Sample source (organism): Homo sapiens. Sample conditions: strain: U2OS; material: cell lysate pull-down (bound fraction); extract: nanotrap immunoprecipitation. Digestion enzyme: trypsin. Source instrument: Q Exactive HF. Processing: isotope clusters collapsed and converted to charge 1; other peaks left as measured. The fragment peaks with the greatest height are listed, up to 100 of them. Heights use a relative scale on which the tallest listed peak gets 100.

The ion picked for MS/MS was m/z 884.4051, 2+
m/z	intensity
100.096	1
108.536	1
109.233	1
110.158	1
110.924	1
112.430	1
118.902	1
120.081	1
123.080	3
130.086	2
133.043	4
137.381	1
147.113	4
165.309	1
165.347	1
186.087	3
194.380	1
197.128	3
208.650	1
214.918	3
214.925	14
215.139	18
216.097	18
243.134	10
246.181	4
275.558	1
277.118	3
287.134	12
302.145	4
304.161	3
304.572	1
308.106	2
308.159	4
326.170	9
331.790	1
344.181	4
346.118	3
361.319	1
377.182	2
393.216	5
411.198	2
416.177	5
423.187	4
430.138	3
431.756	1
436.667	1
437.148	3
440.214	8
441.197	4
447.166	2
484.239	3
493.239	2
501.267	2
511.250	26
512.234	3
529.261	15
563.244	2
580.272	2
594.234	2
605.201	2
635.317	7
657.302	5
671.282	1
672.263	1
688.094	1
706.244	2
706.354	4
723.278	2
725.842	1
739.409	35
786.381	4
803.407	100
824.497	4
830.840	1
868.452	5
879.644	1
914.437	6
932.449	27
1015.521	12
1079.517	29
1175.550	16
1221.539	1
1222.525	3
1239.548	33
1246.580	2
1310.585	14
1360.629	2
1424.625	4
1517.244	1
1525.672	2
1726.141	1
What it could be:
  EITNAC[+57.0215]FEPANQM[+15.9949]VK - 0.99
Monoisotopic mass: 1766.7968 Da | Error: -0.6 ppm | Matched intensity: 83% | Backbone bonds with an ion: 12 of 14 | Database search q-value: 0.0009 | Cleavage: one end was not made by the enzyme
Interpreted peaks: 120.081 imm. F; 130.086 y1-NH3; 133.043 imm. C(cam); 147.113 y1; 186.087 NA internal; 215.139 a2; 216.097 TN internal; 243.134 b2; 246.181 y2; 277.118 FE internal; 287.134 TNA internal; 308.106 C[+57.0215]F internal; 326.170 b3-H2O; 344.181 b3; 346.118 NAC[+57.0215] internal; 393.216 y3; 411.198 PANQ internal; 437.148 C[+57.0215]FE internal; 440.214 b4-H2O; 441.197 b4-NH3; 447.166 TNAC[+57.0215] internal; 501.267 a5; 511.250 b5-H2O; 512.234 b5-NH3; 529.261 b5; 635.317 y5; 657.302 PANQM[+15.9949]V internal; 671.282 b6-H2O; 672.263 b6-NH3; 706.354 y6; 739.409 y7-CH4SO; 786.381 y7-NH3; 803.407 y7; 868.452 y8-CH4SO; 914.437 y8-H2O; 932.449 y8; 1015.521 y9-CH4SO; 1079.517 y9; 1175.550 y10-CH4SO; 1221.539 y10-H2O; 1222.525 y10-NH3; 1239.548 y10; 1246.580 y11-CH4SO; 1310.585 y11; 1360.629 y12-CH4SO; 1424.625 y12; 1525.672 y13